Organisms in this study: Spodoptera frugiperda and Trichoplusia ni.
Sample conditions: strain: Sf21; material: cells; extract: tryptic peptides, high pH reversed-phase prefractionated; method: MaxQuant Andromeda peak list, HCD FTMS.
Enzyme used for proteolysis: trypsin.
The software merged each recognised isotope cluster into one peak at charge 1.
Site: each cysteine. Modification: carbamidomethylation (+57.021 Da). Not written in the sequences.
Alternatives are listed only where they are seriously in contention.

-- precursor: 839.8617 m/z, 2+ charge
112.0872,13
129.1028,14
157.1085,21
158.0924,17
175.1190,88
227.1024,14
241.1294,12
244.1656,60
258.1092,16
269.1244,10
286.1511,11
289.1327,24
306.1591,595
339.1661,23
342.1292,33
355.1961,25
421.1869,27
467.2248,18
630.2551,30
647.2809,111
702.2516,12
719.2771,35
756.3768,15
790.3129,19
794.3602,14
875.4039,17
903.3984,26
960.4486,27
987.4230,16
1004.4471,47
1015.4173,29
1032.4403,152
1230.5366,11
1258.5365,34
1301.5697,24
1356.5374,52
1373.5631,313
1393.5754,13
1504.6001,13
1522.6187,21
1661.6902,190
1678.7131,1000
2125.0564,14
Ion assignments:
* 175.12 = y1
* 306.16 = y2
* 421.19 = y3
* 647.28 = y5
* 960.45 = y8
* 1393.58 = y12
* 1522.62 = y13
* 286.15 = b2
* 719.28 = b6
* 790.31 = b7
* 903.40 = b8
* 1032.44 = b9
* 1258.54 = b11
* 1373.56 = b12
* 1504.60 = b13
* 157.11 = y1-H2O
* 158.09 = y1-NH3
* 289.13 = y2-NH3
* 630.26 = y5-NH3
* 269.12 = b2-NH3
* 702.25 = b6-NH3
* 1015.42 = b9-NH3
* 1356.54 = b12-NH3
* 875.40 = a8
* 1004.45 = a9
* 1230.54 = a11
* 1678.71 = precursor
* 227.10 = int EP
* 342.13 = int PED
* 112.09 = imm R-NH3
Proposed sequence: RECGSEALEPEDMR
Probability correct: 0.99
Modifications: only the fixed ones | Formula: C65H107N21O27S2 | Mass error: +0.1 ppm | Matched intensity: 86% | Bond coverage: 9 of 13 | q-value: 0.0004 | Precursor neutral mass: 1677.709 Da | Order not fixed by the main ion series: C3-E6, P10-E11